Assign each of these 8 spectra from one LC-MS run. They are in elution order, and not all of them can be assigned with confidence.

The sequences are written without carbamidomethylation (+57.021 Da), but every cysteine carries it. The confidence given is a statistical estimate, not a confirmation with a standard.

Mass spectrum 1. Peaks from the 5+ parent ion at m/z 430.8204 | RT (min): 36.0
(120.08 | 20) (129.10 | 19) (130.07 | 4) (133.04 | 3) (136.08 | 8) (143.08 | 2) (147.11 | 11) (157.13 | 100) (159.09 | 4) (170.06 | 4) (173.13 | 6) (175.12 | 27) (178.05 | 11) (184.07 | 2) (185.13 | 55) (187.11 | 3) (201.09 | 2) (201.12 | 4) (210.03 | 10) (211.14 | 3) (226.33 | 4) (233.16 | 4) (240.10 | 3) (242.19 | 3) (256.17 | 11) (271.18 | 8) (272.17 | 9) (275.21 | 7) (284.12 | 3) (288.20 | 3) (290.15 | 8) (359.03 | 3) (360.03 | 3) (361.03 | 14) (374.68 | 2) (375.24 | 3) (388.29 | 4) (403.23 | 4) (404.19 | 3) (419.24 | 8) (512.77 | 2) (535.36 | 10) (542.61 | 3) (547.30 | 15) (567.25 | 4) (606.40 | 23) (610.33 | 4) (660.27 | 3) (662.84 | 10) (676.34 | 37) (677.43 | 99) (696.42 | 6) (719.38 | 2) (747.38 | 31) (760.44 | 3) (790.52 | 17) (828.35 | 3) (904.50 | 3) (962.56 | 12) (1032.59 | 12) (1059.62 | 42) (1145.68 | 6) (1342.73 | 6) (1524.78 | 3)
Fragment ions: 175.12 [y1], 288.20 [y2], 962.56 [y8], 1059.62 [y9], 1342.73 [y12], 271.18 [y2-NH3], 159.09 [imm. W]
Best candidate: NNWQGAHPADPGNRPHLIR
Confidence: 90%
Mods: none | Chemical formula: C93H140N34O26 | Error: -1.0 ppm | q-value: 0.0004 | Neutral mass: 2149.066 Da | Residues the ladder does not order: N1-H7, P8-D10, G12-L17
Probable co-eluting peptide: ALAAFLKK, 2+, precursor 431.28. Ions: 147.11 [y1], 185.13 [b2], 256.17 [b3], 275.21 [y2], 388.29 [y3], 535.36 [y4], 606.40 [y5], 677.43 [y6], 790.52 [y7]

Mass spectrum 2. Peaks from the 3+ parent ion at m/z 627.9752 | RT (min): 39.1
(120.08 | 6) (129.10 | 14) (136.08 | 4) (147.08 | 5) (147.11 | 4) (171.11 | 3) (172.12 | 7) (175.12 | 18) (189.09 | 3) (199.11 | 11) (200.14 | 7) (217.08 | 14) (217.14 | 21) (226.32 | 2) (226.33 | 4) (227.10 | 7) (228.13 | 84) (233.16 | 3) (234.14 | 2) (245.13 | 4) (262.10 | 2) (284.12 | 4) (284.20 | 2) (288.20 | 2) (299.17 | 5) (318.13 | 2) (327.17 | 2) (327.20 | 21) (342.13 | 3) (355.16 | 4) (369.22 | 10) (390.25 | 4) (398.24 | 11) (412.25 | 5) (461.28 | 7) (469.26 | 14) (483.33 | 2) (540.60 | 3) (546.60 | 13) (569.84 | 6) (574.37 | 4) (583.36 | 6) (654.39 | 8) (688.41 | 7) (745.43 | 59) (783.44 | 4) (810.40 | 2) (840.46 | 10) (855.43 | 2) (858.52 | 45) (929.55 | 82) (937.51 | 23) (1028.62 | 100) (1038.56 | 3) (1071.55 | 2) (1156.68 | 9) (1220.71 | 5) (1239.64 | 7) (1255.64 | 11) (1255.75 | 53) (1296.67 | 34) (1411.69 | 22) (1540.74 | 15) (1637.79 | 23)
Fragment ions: 175.12 [y1], 1071.55 [y9], 1239.64 [y11], 1296.67 [y12], 1411.69 [y13], 1540.74 [y14], 1637.79 [y15], 546.60 [y15+++], 245.13 [b2], 855.43 [y7-NH3], 217.14 [a2]
Best candidate: MIPEDGPAAQSPERVER
Confidence: 90%
Mods: none | Chemical formula: C78H128N24O28S | Error: -0.7 ppm | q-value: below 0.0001 | Neutral mass: 1880.904 Da | Residues the ladder does not order: M1-I2, P7-A8, A9-E16
Probable co-eluting peptide: VQVALGNIASKR, 2+, precursor 628.38. Ions: 228.13 [b2], 327.20 [b3], 390.25 [y3], 398.24 [b4], 461.28 [y4], 574.37 [y5], 688.41 [y6], 745.43 [y7], 858.52 [y8], 929.55 [y9], 1028.62 [y10], 1156.68 [y11]

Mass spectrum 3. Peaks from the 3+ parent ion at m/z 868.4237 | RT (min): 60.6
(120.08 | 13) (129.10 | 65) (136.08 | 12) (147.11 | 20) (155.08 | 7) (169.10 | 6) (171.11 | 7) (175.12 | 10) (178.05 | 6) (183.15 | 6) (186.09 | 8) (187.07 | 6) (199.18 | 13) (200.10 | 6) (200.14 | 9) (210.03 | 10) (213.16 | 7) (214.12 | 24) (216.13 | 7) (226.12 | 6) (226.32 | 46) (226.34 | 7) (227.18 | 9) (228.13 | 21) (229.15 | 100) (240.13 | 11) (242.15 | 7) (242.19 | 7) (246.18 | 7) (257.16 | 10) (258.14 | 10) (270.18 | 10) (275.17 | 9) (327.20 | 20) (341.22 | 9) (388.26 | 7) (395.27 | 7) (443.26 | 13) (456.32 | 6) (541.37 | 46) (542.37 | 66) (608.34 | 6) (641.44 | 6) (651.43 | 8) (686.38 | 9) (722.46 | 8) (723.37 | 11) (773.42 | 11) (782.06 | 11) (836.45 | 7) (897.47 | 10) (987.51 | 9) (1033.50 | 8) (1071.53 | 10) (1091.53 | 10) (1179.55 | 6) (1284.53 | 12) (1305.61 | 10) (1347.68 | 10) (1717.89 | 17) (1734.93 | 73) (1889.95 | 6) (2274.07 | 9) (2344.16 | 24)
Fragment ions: 229.15 [y2], 1305.61 [y12], 214.12 [b2], 327.20 [b3], 1071.53 [b10], 2274.07 [b21], 1179.55 [b22-NH3++], 443.26 [NLKS internal], 120.08 [imm. F]
Best candidate: VNLKSPSSEEVQGENAGREFDTPL
Confidence: 90%
Mods: none | Chemical formula: C110H175N31O42 | Error: -0.7 ppm | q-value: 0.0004 | Neutral mass: 2602.249 Da | Residues the ladder does not order: V1-N2, K4-E10, V11-Q12, G13-D21, P23-L24

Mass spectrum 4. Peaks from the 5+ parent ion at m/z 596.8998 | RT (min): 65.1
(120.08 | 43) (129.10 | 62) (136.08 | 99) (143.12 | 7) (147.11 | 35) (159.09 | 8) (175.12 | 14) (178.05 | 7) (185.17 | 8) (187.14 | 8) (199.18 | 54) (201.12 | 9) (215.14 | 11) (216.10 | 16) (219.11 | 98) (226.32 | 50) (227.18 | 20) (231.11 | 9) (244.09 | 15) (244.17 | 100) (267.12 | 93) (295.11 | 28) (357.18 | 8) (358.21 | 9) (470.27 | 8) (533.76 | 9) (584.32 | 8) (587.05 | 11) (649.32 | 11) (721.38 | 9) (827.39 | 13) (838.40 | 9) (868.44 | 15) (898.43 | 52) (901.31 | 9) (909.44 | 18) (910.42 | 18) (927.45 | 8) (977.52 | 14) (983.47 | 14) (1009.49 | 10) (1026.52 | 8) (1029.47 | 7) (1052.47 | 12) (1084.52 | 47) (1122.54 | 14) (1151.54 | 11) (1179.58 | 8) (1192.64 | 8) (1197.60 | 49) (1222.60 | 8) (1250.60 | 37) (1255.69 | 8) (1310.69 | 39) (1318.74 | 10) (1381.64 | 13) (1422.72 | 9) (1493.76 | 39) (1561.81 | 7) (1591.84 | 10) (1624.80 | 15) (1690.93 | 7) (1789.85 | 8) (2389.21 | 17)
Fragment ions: 147.11 [y1], 470.27 [y4], 584.32 [y5], 721.38 [y6], 868.44 [y7], 983.47 [y8], 1084.52 [y9], 1197.60 [y10], 1310.69 [y11], 927.45 [b9], 1026.52 [b10], 129.10 [y1-H2O], 533.76 [y9-H2O++], 838.40 [b8-H2O], 909.44 [b9-H2O], 910.42 [b9-NH3], 1009.49 [b10-NH3], 1122.54 [b11-H2O], 827.39 [b16-NH3++], 357.18 [NEI internal], 120.08 [imm. F]
Best candidate: QFAGPHFAAVNSSNEIIITDFHNHSVK
Confidence: 90%
Mods: none | Chemical formula: C134H198N38O40 | Error: -0.0 ppm | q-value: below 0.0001 | Neutral mass: 2979.463 Da | Residues the ladder does not order: Q1-A9, N11-I16, H24-V26

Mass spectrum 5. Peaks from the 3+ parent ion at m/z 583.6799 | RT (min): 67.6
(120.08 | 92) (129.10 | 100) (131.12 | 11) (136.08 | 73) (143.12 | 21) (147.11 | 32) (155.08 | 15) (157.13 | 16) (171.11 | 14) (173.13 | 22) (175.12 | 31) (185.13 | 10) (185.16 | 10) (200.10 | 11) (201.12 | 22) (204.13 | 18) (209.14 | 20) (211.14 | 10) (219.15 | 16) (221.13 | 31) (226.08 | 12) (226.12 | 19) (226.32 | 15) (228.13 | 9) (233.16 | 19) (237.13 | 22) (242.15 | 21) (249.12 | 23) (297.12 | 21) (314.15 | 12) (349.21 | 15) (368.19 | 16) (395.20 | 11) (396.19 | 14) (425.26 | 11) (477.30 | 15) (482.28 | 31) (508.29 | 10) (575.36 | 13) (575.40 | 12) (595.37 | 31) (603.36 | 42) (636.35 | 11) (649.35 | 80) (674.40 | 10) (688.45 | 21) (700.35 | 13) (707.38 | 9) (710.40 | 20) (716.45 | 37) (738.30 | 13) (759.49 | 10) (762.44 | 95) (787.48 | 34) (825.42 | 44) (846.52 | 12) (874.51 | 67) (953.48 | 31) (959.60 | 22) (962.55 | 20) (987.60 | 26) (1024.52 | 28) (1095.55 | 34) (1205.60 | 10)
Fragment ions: 147.11 [y1], 349.21 [y3], 477.30 [y4], 649.35 [y6], 762.44 [y7], 962.55 [y9], 603.36 [b5], 716.45 [b6], 787.48 [b7], 874.51 [b8], 987.60 [b9], 129.10 [y1-H2O], 575.36 [a5], 688.45 [a6], 759.49 [a7], 846.52 [a8], 959.60 [a9], 136.08 [imm. Y]
Best candidate: LRYGLLASILGDKTTK
Confidence: 99%
Mods: none | Chemical formula: C79H137N21O23 | Error: -1.0 ppm | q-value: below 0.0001 | Neutral mass: 1748.018 Da | Residues the ladder does not order: L1-L5, G11-D12
Probable co-eluting peptide: QNAVLQAAQDDLGHLR, 3+, precursor 583.64. Ions: 175.12 [y1], 314.15 [b3], 425.26 [y3], 482.28 [y4], 595.37 [y5], 710.40 [y6], 825.42 [y7], 953.48 [y8], 1024.52 [y9], 1095.55 [y10]

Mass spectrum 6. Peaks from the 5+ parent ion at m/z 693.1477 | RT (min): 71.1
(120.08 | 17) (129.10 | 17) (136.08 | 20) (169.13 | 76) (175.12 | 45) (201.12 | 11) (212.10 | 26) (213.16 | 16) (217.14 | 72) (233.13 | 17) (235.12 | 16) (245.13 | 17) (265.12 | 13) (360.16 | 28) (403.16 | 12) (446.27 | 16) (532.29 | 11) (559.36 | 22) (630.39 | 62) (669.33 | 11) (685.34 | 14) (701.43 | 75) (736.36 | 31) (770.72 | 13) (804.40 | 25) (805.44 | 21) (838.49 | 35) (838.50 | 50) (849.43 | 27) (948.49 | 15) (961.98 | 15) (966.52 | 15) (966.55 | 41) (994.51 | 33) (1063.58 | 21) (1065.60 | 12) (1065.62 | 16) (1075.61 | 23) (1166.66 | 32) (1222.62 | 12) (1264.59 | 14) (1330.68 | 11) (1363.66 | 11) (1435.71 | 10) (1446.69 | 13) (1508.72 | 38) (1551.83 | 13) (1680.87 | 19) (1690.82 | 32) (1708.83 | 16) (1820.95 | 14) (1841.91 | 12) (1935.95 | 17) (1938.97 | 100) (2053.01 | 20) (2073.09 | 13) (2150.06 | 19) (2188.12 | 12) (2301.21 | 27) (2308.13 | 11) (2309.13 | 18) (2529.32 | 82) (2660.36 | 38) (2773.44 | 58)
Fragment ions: 175.12 [y1], 1841.91 [y14], 1938.97 [y15], 2053.01 [y16], 2150.06 [y17], 736.36 [y18+++], 2308.13 [y19], 403.16 [b3-H2O], 849.43 [b7-H2O], 948.49 [b8-H2O], 265.12 [a2], 120.08 [imm. F], 136.08 [imm. Y], 2309.13 [y19 isotope]
Best candidate: EYQPHVIVSTTGPNPFNTLTDRELEEYRR
Confidence: 90%
Mods: none | Chemical formula: C152H233N43O50 | Error: +0.3 ppm | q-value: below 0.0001 | Neutral mass: 3460.702 Da | Residues the ladder does not order: E1-T10, F16-R28
Probable co-eluting peptide: LMDLLDRHVEDGNVTVQHAALSALR, 4+, precursor 694.12. Ions: 245.13 [b2], 360.16 [b3], 446.27 [y4], 559.36 [y5], 630.39 [y6], 701.43 [y7], 838.49 [y8], 966.55 [y9], 994.51 [b8], 1065.62 [y10], 1166.66 [y11], 1222.62 [b10], 1508.72 [b13], 1551.83 [y15], 1680.87 [y16], 1708.83 [b15], 1935.95 [b17], 2073.09 [y19], 2188.12 [y20], 2301.21 [y21], 2529.32 [y23], 2660.36 [y24]

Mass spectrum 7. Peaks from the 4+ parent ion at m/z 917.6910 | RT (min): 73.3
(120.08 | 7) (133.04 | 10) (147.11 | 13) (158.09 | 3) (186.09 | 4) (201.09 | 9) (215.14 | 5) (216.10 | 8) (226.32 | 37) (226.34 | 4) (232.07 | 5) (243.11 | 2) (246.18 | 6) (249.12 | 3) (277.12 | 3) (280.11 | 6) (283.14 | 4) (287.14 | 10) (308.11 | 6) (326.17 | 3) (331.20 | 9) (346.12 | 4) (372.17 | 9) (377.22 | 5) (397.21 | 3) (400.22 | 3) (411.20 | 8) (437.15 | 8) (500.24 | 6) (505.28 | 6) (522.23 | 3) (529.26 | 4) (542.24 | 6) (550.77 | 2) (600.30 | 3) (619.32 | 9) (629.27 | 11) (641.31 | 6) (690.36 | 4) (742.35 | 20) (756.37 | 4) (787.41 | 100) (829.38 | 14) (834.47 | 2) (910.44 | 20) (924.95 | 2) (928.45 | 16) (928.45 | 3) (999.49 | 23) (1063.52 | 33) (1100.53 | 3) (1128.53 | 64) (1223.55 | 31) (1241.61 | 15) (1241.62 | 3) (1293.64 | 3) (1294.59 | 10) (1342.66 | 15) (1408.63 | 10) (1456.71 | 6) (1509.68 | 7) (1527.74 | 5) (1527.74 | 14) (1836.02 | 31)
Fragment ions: 147.11 [y1], 331.20 [y3], 834.47 [y7], 1408.63 [b24-H2O++], 133.04 [imm. C(cam)]
Best candidate: IMQQMSDHRYDKLTVPDDMAANCIYLNIPSK
Confidence: 60%
Neutral mass: 3666.735 Da
Probable co-eluting peptide: AYHEQLSVAEITNACFEPANQMVK, 3+, precursor 917.44. Ions: 246.18 [y2], 372.17 [b3], 377.22 [y3], 505.28 [y4], 619.32 [y5], 629.27 [b5], 690.36 [y6], 742.35 [b6], 787.41 [y7], 829.38 [b7], 928.45 [b8], 999.49 [b9], 1063.52 [y9], 1128.53 [b10], 1223.55 [y10], 1241.62 [b11], 1294.59 [y11], 1342.66 [b12], 1456.71 [b13], 1509.68 [y13], 1527.74 [b14]

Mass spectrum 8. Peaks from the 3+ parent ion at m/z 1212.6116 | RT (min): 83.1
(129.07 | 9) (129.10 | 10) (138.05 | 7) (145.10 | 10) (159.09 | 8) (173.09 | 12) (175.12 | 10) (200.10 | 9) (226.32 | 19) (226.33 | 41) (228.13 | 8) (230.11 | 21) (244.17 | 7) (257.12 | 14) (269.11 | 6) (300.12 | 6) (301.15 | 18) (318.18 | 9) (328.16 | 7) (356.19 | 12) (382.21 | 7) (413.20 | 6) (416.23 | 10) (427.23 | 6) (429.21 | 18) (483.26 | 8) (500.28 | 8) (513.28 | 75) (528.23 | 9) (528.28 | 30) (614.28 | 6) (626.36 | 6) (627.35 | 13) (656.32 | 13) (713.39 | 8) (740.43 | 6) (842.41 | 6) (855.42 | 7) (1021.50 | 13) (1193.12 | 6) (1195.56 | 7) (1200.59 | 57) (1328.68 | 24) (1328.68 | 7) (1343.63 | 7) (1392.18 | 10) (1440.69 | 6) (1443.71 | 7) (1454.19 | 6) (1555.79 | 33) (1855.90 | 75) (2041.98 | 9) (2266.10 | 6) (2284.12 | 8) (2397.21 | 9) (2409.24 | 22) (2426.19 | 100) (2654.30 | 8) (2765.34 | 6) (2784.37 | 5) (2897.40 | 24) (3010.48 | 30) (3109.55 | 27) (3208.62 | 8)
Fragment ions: 175.12 [y1], 416.23 [y4], 513.28 [y5], 626.36 [y6], 713.39 [y7], 1200.59 [y12], 1328.68 [y13], 1443.71 [y14], 1855.90 [y18], 2041.98 [y19], 1021.50 [y19++], 173.09 [b2], 230.11 [b3], 301.15 [b4], 429.21 [b5], 528.28 [b6], 627.35 [b7], 740.43 [b8], 3010.48 [b28], 200.10 [y4-NH3++], 413.20 [y8-NH3++], 656.32 [y13-NH3++], 2266.10 [y21-NH3], 2765.34 [y25-NH3], 145.10 [a2], 500.28 [a6], 129.07 [AG internal], 228.13 [QV internal], 257.12 [GAQ internal], 300.12 [PSD internal], 328.16 [AGAQ internal], 356.19 [GAQV internal], 528.23 [PSDLD internal], 159.09 [imm. W]
Best candidate: TAGAQVVLNEQELQLWPSDLDKPSSSESLPPGSR
Confidence: 99%
Mods: none | Chemical formula: C157H251N43O56 | Error: +0.4 ppm | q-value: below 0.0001 | Neutral mass: 3634.813 Da | Residues the ladder does not order: T1-A2, N9-L15, P17-L20, P23-E27, P31-S33

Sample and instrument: Species: Rattus norvegicus. Sample conditions: strain: Brown Norway; material: visual cortex; treatment: orchiectomy. The proteins underwent trypsin digestion. MS used: Orbitrap Exploris 480.